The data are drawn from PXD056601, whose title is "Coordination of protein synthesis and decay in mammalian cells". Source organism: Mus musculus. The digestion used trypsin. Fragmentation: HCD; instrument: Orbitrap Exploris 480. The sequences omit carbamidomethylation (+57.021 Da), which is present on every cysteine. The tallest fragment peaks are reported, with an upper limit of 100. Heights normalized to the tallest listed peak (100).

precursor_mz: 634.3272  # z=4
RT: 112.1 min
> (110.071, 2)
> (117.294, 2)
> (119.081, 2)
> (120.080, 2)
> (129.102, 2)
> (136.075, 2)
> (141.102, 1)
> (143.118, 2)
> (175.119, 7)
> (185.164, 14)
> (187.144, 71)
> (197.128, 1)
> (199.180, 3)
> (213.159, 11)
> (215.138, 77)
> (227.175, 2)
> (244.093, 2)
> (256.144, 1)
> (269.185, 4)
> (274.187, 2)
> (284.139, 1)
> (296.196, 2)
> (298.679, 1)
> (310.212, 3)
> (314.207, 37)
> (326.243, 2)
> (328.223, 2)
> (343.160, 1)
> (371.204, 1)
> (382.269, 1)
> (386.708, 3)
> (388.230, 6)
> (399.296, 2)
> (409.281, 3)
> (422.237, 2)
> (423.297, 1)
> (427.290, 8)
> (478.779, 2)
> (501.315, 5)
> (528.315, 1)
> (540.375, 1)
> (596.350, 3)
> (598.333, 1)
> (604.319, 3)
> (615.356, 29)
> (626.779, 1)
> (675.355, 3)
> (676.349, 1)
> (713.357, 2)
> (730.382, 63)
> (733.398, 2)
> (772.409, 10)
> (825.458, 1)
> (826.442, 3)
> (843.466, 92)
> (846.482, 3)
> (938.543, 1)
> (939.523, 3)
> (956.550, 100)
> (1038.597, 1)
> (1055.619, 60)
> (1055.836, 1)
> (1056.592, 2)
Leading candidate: none found
Observed mass: 2533.280 Da